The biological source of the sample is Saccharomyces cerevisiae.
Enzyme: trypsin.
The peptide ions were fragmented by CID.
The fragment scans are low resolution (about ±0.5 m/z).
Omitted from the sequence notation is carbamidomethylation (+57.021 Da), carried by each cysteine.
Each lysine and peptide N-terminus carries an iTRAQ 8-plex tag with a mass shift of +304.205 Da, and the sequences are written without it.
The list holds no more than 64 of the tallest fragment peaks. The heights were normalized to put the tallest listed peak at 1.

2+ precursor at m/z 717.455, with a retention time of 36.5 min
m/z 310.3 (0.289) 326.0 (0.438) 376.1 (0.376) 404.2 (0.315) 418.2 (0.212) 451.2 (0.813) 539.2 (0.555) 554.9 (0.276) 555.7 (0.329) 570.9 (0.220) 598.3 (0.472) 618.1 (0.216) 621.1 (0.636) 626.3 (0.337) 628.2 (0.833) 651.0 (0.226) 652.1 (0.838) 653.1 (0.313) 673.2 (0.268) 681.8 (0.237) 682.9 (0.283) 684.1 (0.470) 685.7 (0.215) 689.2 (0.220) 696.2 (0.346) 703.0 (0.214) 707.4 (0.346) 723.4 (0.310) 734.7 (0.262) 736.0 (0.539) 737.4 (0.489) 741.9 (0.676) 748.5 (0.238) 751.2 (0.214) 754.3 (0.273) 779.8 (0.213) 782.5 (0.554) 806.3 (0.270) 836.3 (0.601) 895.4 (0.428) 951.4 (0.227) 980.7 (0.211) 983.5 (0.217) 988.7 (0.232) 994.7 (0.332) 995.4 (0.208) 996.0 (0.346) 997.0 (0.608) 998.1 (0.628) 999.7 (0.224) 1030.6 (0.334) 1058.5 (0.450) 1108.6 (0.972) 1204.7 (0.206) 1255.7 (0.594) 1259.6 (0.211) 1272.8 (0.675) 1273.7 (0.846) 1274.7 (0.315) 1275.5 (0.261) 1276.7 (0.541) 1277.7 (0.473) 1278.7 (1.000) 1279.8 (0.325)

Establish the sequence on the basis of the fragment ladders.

The 2+ precursor at m/z 717.455 corresponds to a neutral mass of 1432.895 Da.

y series, C-terminal end first, starting from the mass of water plus a proton (19.018):
y1 451.2: +432.2 = K(+304.21)
y2 598.3: +147.1 = F
y4 782.5: +184.2 = a gap that could be A + L/I, or P + S
y5 895.4: +112.9 = L/I
y6 1058.5: +163.1 = Y
From the last y ion to the whole peptide (MH+): 375.4 = A with the terminal +304.21

The b ions, taken from the N-terminus, build up from a proton (1.007):
b1 376.1: +375.1 = A with the terminal +304.21
b2 539.2: +163.1 = Y
b3 652.1: +112.9 = L/I
b4 723.4: +71.3 = A
b6 983.5: +260.1 = a gap that could be E + M, or F + L/I, or L/I + M(+15.99), or P + Y
Step from the final b ion to the whole peptide (MH+ - H2O): 432.4 = K(+304.21)

From b 723.4, y 598.3 and the neutral mass: 113.2 = L/I

The peptide AYLALFK is the match, with a theoretical mass of 1432.890 Da. The ladders do not distinguish L from I.

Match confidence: near certain
Fragment ions:
- b1, 376.1
- y1, 451.2
- b2, 539.2
- y2, 598.3
- b3, 652.1
- b3 isotope, 653.1
- b4, 723.4
- y4, 782.5
- y5, 895.4
- b6, 983.5
- y6, 1058.5